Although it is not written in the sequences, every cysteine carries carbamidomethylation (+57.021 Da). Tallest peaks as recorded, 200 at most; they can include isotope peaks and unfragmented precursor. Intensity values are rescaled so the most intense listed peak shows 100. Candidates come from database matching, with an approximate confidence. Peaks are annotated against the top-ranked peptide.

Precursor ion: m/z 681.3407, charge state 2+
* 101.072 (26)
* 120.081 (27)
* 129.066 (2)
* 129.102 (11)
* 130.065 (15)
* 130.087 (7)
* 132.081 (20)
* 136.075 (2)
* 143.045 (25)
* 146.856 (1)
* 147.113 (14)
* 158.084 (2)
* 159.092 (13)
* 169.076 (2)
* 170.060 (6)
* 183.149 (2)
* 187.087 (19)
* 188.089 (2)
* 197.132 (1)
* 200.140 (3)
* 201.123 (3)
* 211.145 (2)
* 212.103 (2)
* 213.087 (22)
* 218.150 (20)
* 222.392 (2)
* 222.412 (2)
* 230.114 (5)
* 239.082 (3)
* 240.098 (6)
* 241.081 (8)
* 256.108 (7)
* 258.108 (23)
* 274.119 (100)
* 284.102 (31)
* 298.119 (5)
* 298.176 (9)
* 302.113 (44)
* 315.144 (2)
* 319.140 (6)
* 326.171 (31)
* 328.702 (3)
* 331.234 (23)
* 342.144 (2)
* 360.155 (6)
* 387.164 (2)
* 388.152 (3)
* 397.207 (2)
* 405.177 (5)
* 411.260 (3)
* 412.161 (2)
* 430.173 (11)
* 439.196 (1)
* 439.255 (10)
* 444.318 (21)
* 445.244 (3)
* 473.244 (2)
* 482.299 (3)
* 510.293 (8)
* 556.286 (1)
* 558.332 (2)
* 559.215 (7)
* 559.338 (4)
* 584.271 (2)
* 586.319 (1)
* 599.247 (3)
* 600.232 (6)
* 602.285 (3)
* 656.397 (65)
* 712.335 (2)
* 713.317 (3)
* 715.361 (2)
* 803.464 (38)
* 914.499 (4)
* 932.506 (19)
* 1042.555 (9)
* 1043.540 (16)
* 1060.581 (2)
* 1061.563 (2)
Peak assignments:
147.113  y1 +K
218.150  y2 +A
331.234  y3 +L
444.318  y4 +I
656.397  y6 +PD
328.702  y6++
803.464  y7 +F
932.506  y8 +E
302.113  b2 +DW
430.173  b3 +Q
559.215  b4 +E
129.102  y1-H2O
130.087  y1-NH3
200.140  y2-H2O
201.123  y2-NH3
914.499  y8-H2O
1042.555  y9-H2O
1043.540  y9-NH3
284.102  b2-H2O
412.161  b3-H2O
274.119  a2
213.087  internal-PD
230.114  internal-QE-CO
240.098  internal-QE-H2O
258.108  internal-QE
315.144  internal-WQ
326.171  internal-PDI
360.155  internal-FPD
387.164  internal-QEF-H2O
405.177  internal-QEF
439.255  internal-PDIL
510.293  internal-PDILA
101.072  imm(Q)
120.081  imm(F)
159.092  imm(W)
Shortlist:
* DWQEFPDILAK - almost certain, 99%
Theoretical neutral mass: 1360.6663 Da
Precursor error: +0.4 ppm
Share of listed intensity explained: 76%
Bonds covered: 8 of 10
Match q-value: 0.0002
Protein match: HAD-superfamily hydrolase (BJF96_g6066, A0A2J8D7C1)
Position in protein: 229-239
Protein's organism: Verticillium dahliae
Measured neutral mass: 1360.667 Da
Residues whose order the peaks leave open: D1-W2, P6-D7

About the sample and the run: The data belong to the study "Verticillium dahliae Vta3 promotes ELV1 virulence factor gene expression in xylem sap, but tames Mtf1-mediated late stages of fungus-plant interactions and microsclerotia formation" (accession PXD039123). Organism(s): Verticillium dahliae JR2. Experimental condition: strain: JR2; material: mycelium; medium: potato dextrose medium; time: 5 days growth; extract: GFP-Trap pull-down eluate. Digestion enzyme: trypsin. The measurements were made on Q Exactive HF. Where isotope peaks gave a fragment's charge, it was converted to its singly charged m/z.